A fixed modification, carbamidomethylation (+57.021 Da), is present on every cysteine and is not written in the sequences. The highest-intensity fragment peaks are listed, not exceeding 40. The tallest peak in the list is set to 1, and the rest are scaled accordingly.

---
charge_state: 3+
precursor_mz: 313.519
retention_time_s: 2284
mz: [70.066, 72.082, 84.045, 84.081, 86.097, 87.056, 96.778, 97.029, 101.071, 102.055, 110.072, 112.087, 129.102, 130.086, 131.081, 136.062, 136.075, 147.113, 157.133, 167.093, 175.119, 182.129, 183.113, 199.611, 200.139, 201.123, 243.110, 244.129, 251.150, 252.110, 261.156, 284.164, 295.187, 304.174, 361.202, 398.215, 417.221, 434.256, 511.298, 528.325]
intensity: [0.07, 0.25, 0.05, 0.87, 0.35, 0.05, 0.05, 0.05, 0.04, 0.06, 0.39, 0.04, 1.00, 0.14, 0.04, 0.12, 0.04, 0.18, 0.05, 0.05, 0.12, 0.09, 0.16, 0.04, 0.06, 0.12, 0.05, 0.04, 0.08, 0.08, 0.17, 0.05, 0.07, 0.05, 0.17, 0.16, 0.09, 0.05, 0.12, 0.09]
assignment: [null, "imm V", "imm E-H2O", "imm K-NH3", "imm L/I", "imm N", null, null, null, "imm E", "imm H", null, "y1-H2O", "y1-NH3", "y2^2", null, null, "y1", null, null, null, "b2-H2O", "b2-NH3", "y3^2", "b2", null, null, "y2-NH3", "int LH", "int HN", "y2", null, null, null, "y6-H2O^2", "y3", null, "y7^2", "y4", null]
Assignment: AKEVLHNK
Chance of being right: 99%
PTMs: none | Elemental formula: C41H71N13O12 | Calculated mass: 937.5345 Da | Matched intensity: 80% | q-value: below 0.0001

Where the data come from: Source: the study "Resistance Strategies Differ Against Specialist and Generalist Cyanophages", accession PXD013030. The sample: organism: Synechococcus; treatment: cyanophage infection. For digestion, trypsin was used. Fragmentation was carried out by HCD, with Q Exactive as the instrument.